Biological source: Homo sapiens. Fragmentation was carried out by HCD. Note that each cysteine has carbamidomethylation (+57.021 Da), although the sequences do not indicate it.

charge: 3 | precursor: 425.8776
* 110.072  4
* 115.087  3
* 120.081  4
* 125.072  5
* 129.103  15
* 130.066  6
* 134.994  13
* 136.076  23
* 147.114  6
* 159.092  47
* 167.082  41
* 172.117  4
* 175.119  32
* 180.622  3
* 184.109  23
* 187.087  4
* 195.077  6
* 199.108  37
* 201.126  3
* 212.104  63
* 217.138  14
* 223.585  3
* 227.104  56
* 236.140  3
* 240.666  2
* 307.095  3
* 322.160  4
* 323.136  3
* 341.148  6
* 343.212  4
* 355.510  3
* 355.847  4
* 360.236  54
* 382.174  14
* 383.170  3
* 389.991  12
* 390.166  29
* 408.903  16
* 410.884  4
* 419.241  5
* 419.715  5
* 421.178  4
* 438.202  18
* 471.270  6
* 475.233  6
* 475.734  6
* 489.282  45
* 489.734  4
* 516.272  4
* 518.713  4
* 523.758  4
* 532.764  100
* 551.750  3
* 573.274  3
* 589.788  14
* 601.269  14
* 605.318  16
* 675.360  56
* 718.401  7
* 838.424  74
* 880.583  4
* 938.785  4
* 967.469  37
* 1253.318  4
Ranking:
1. PNPEYWEGKR (0.99)
Calculated mass: 1274.6044 Da | Mass error: +5.2 ppm | Share of listed intensity explained: 77% | Bonds covered: 8 of 9 | Source protein: Intraflagellar transport protein 56 (IFT56, A0AVF1) | Location: 492-501 | Protein's organism: Homo sapiens | Neutral mass: 1274.611 Da | Residues whose order the peaks leave open: G8-K9
Peak labels:
ion	m/z
y8^2+	532.76
y6	838.42
b2	212.10
y5	675.36
internal PE	227.10
y3	360.24
W immonium	159.09
y4	489.28
y7	967.47
internal PE-CO	199.11
y1	175.12
internal PEY	390.17
a2	184.11
Y immonium	136.08
b4	438.20
y9^2+	589.79
b5	601.27
y7-H2O^2+ isotope	475.73
b2-NH3	195.08
y4-H2O	471.27
internal NPE	341.15
y7-H2O^2+	475.23
y6^2+	419.72
b4-NH3	421.18
y3-NH3	343.21
y8^3+ isotope	355.85
y8-H2O^2+	523.76
a5	573.27
internal NPE-H2O	323.14
y3^2+	180.62
y4-H2O^2+	236.14
y8^3+	355.51